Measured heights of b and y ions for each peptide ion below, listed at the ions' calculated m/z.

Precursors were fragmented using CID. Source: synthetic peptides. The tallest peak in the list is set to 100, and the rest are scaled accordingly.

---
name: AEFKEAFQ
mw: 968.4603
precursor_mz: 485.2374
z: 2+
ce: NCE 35
peak_list:
  - mz: 769.388
    intensity: 100
    ann: "y6"
  - mz: 823.398
    intensity: 46
    ann: "b7"
  - mz: 201.087
    intensity: 36
    ann: "b2"
  - mz: 676.330
    intensity: 24
    ann: "b6"
  - mz: 294.145
    intensity: 23
    ann: "y2"
  - mz: 476.250
    intensity: 20
    ann: "b4"
  - mz: 622.320
    intensity: 17
    ann: "y5"
  - mz: 147.076
    intensity: 9
    ann: "y1"
  - mz: 348.155
    intensity: 8
    ann: "b3"
  - mz: 385.198
    intensity: 6
    ann: "y6++"
  - mz: 449.719
    intensity: 4
    ann: "y7++"
  - mz: 605.293
    intensity: 3
    ann: "b5"
  - mz: 412.203
    intensity: 2
    ann: "b7++"
  - mz: 365.182
    intensity: 2
    ann: "y3"
  - mz: 303.150
    intensity: 2
    ann: "b5++"
  - mz: 494.225
    intensity: 1
    ann: "y4"
  - mz: 898.430
    intensity: 1
    ann: "y7"
  - mz: 311.663
    intensity: 1
    ann: "y5++"

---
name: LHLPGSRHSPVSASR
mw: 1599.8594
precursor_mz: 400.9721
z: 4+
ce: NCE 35
peak_list:
  - mz: 420.220
    intensity: 100
    ann: "y4"
  - mz: 450.913
    intensity: 36
    ann: "y13+++"
  - mz: 352.190
    intensity: 34
    ann: "y7++"
  - mz: 493.270
    intensity: 29
    ann: "b9++"
  - mz: 394.556
    intensity: 21
    ann: "b11+++"
  - mz: 251.150
    intensity: 19
    ann: "b2"
  - mz: 361.533
    intensity: 14
    ann: "b10+++"
  - mz: 361.860
    intensity: 14
    ann: "y10+++"
  - mz: 308.674
    intensity: 13
    ann: "y6++"
  - mz: 591.331
    intensity: 13
    ann: "b11++"
  - mz: 333.188
    intensity: 13
    ann: "y3"
  - mz: 423.567
    intensity: 12
    ann: "b12+++"
  - mz: 496.599
    intensity: 10
    ann: "y14+++"
  - mz: 262.151
    intensity: 8
    ann: "y2"
  - mz: 449.754
    intensity: 7
    ann: "b8++"
  - mz: 364.234
    intensity: 7
    ann: "b3"
  - mz: 210.614
    intensity: 7
    ann: "y4++"
  - mz: 329.182
    intensity: 6
    ann: "b9+++"
  - mz: 519.289
    intensity: 5
    ann: "y5"
  - mz: 413.218
    intensity: 4
    ann: "y12+++"
  - mz: 619.323
    intensity: 4
    ann: "y12++"
  - mz: 541.796
    intensity: 3
    ann: "b10++"
  - mz: 542.286
    intensity: 3
    ann: "y10++"
  - mz: 175.119
    intensity: 3
    ann: "y1"
  - mz: 380.867
    intensity: 3
    ann: "y11+++"
  - mz: 381.224
    intensity: 3
    ann: "b7++"
  - mz: 616.341
    intensity: 2
    ann: "y6"
  - mz: 476.257
    intensity: 2
    ann: "b14+++"
  - mz: 634.847
    intensity: 1
    ann: "b12++"
  - mz: 461.287
    intensity: 1
    ann: "b4"
  - mz: 498.770
    intensity: 1
    ann: "y9++"
  - mz: 300.172
    intensity: 1
    ann: "b8+++"
  - mz: 570.797
    intensity: 1
    ann: "y11++"
  - mz: 254.485
    intensity: 1
    ann: "b7+++"
  - mz: 167.098
    intensity: 1
    ann: "y3++"
  - mz: 332.849
    intensity: 1
    ann: "y9+++"
  - mz: 605.341
    intensity: 1
    ann: "b6"
  - mz: 518.309
    intensity: 1
    ann: "b5"
  - mz: 703.373
    intensity: 1
    ann: "y7"
  - mz: 303.174
    intensity: 1
    ann: "b6++"
  - mz: 670.365
    intensity: 1
    ann: "b13++"
  - mz: 231.147
    intensity: 1
    ann: "b4++"
  - mz: 761.442
    intensity: 1
    ann: "b7"
  - mz: 675.865
    intensity: 1
    ann: "y13++"
  - mz: 259.658
    intensity: 1
    ann: "b5++"
  - mz: 713.881
    intensity: 1
    ann: "b14++"
  - mz: 126.079
    intensity: 1
    ann: "b2++"
  - mz: 182.621
    intensity: 1
    ann: "b3++"
  - mz: 898.501
    intensity: 1
    ann: "b8"
  - mz: 1140.587
    intensity: 1
    ann: "y11"
  - mz: 744.395
    intensity: 1
    ann: "y14++"

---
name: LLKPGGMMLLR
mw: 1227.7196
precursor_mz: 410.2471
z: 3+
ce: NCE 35
peak_list:
  - mz: 501.783
    intensity: 100
    ann: "y9++"
  - mz: 558.325
    intensity: 70
    ann: "y10++"
  - mz: 401.287
    intensity: 27
    ann: "y3"
  - mz: 532.328
    intensity: 18
    ann: "y4"
  - mz: 227.175
    intensity: 13
    ann: "b2"
  - mz: 437.736
    intensity: 12
    ann: "y8++"
  - mz: 288.203
    intensity: 11
    ann: "y2"
  - mz: 697.407
    intensity: 9
    ann: "b7"
  - mz: 266.667
    intensity: 8
    ann: "y4++"
  - mz: 349.207
    intensity: 7
    ann: "b7++"
  - mz: 874.464
    intensity: 6
    ann: "y8"
  - mz: 471.269
    intensity: 4
    ann: "b9++"
  - mz: 566.366
    intensity: 3
    ann: "b6"
  - mz: 332.188
    intensity: 3
    ann: "y5++"
  - mz: 828.447
    intensity: 2
    ann: "b8"
  - mz: 201.147
    intensity: 2
    ann: "y3++"
  - mz: 175.119
    intensity: 1
    ann: "y1"
  - mz: 360.698
    intensity: 1
    ann: "y6++"
  - mz: 777.411
    intensity: 1
    ann: "y7"
  - mz: 355.270
    intensity: 1
    ann: "b3"
  - mz: 509.345
    intensity: 1
    ann: "b5"
  - mz: 414.727
    intensity: 1
    ann: "b8++"
  - mz: 389.209
    intensity: 1
    ann: "y7++"
  - mz: 663.368
    intensity: 1
    ann: "y5"
  - mz: 283.687
    intensity: 1
    ann: "b6++"
  - mz: 527.811
    intensity: 1
    ann: "b10++"
  - mz: 720.390
    intensity: 1
    ann: "y6"
  - mz: 941.531
    intensity: 1
    ann: "b9"
  - mz: 452.323
    intensity: 1
    ann: "b4"
  - mz: 255.176
    intensity: 1
    ann: "b5++"

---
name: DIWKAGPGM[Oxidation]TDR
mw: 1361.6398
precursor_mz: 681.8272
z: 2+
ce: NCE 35
peak_list:
  - mz: 820.362
    intensity: 100
    ann: "y8"
  - mz: 749.325
    intensity: 88
    ann: "y7"
  - mz: 614.330
    intensity: 32
    ann: "b5"
  - mz: 567.772
    intensity: 31
    ann: "y10++"
  - mz: 624.314
    intensity: 31
    ann: "y11++"
  - mz: 474.732
    intensity: 22
    ann: "y9++"
  - mz: 692.303
    intensity: 19
    ann: "y6"
  - mz: 948.457
    intensity: 19
    ann: "y9"
  - mz: 415.198
    intensity: 14
    ann: "b3"
  - mz: 671.351
    intensity: 12
    ann: "b6"
  - mz: 1188.535
    intensity: 9
    ann: "b11"
  - mz: 543.293
    intensity: 8
    ann: "b4"
  - mz: 1134.536
    intensity: 3
    ann: "y10"
  - mz: 391.194
    intensity: 3
    ann: "y3"
  - mz: 229.118
    intensity: 2
    ann: "b2"
  - mz: 537.258
    intensity: 1
    ann: "b10++"
  - mz: 538.229
    intensity: 1
    ann: "y4"
  - mz: 290.146
    intensity: 1
    ann: "y2"
  - mz: 1073.508
    intensity: 1
    ann: "b10"
  - mz: 972.461
    intensity: 1
    ann: "b9"
  - mz: 768.404
    intensity: 1
    ann: "b7"
  - mz: 594.771
    intensity: 1
    ann: "b11++"
  - mz: 825.425
    intensity: 1
    ann: "b8"
  - mz: 346.655
    intensity: 1
    ann: "y6++"
  - mz: 410.685
    intensity: 1
    ann: "y8++"
  - mz: 413.216
    intensity: 1
    ann: "b8++"
  - mz: 375.166
    intensity: 1
    ann: "y7++"
  - mz: 336.179
    intensity: 1
    ann: "b6++"
  - mz: 1247.620
    intensity: 1
    ann: "y11"

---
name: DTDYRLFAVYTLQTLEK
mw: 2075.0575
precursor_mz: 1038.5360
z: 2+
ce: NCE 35
peak_list:
  - mz: 872.985
    intensity: 100
    ann: "y14++"
  - mz: 1081.531
    intensity: 21
    ann: "b9"
  - mz: 982.463
    intensity: 17
    ann: "b8"
  - mz: 995.541
    intensity: 13
    ann: "y8"
  - mz: 1244.595
    intensity: 9
    ann: "b10"
  - mz: 1458.726
    intensity: 7
    ann: "b12"
  - mz: 832.477
    intensity: 6
    ann: "y7"
  - mz: 1586.785
    intensity: 6
    ann: "b13"
  - mz: 911.426
    intensity: 5
    ann: "b7"
  - mz: 1345.642
    intensity: 5
    ann: "b11"
  - mz: 490.287
    intensity: 4
    ann: "y4"
  - mz: 1094.609
    intensity: 4
    ann: "y9"
  - mz: 1165.646
    intensity: 4
    ann: "y10"
  - mz: 651.273
    intensity: 4
    ann: "b5"
  - mz: 930.499
    intensity: 4
    ann: "y15++"
  - mz: 731.430
    intensity: 3
    ann: "y6"
  - mz: 1800.917
    intensity: 3
    ann: "b15"
  - mz: 618.346
    intensity: 3
    ann: "y5"
  - mz: 1929.959
    intensity: 3
    ann: "b16"
  - mz: 1312.715
    intensity: 2
    ann: "y11"
  - mz: 1425.799
    intensity: 2
    ann: "y12"
  - mz: 1687.833
    intensity: 2
    ann: "b14"
  - mz: 791.454
    intensity: 2
    ann: "y13++"
  - mz: 673.325
    intensity: 2
    ann: "b11++"
  - mz: 764.357
    intensity: 2
    ann: "b6"
  - mz: 389.239
    intensity: 1
    ann: "y3"
  - mz: 965.483
    intensity: 1
    ann: "b16++"
  - mz: 713.403
    intensity: 1
    ann: "y12++"
  - mz: 541.269
    intensity: 1
    ann: "b9++"
  - mz: 583.327
    intensity: 1
    ann: "y10++"
  - mz: 729.867
    intensity: 1
    ann: "b12++"
  - mz: 1581.900
    intensity: 1
    ann: "y13"
  - mz: 332.109
    intensity: 1
    ann: "b3"
  - mz: 495.172
    intensity: 1
    ann: "b4"
  - mz: 656.861
    intensity: 1
    ann: "y11++"
  - mz: 793.896
    intensity: 1
    ann: "b13++"
  - mz: 498.274
    intensity: 1
    ann: "y8++"

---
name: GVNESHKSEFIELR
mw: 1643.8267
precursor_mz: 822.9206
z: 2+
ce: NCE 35
peak_list:
  - mz: 893.473
    intensity: 100
    ann: "y7"
  - mz: 1021.568
    intensity: 47
    ann: "y8"
  - mz: 806.441
    intensity: 44
    ann: "y6"
  - mz: 744.876
    intensity: 39
    ann: "y12++"
  - mz: 752.369
    intensity: 37
    ann: "b7"
  - mz: 1158.627
    intensity: 32
    ann: "y9"
  - mz: 624.274
    intensity: 27
    ann: "b6"
  - mz: 1357.638
    intensity: 27
    ann: "b12"
  - mz: 677.398
    intensity: 26
    ann: "y5"
  - mz: 288.203
    intensity: 22
    ann: "y2"
  - mz: 1245.659
    intensity: 21
    ann: "y10"
  - mz: 623.333
    intensity: 20
    ann: "y10++"
  - mz: 968.443
    intensity: 12
    ann: "b9"
  - mz: 1470.722
    intensity: 11
    ann: "b13"
  - mz: 1228.596
    intensity: 11
    ann: "b11"
  - mz: 417.246
    intensity: 10
    ann: "y3"
  - mz: 530.330
    intensity: 9
    ann: "y4"
  - mz: 679.323
    intensity: 7
    ann: "b12++"
  - mz: 794.410
    intensity: 7
    ann: "y13++"
  - mz: 735.865
    intensity: 7
    ann: "b13++"
  - mz: 1115.512
    intensity: 6
    ann: "b10"
  - mz: 839.401
    intensity: 5
    ann: "b8"
  - mz: 687.854
    intensity: 4
    ann: "y11++"
  - mz: 511.287
    intensity: 4
    ann: "y8++"
  - mz: 271.140
    intensity: 4
    ann: "b3"
  - mz: 1374.701
    intensity: 4
    ann: "y11"
  - mz: 400.183
    intensity: 3
    ann: "b4"
  - mz: 487.215
    intensity: 3
    ann: "b5"
  - mz: 558.259
    intensity: 3
    ann: "b10++"
  - mz: 614.801
    intensity: 2
    ann: "b11++"
  - mz: 1488.744
    intensity: 2
    ann: "y12"
  - mz: 447.240
    intensity: 2
    ann: "y7++"
  - mz: 484.725
    intensity: 1
    ann: "b9++"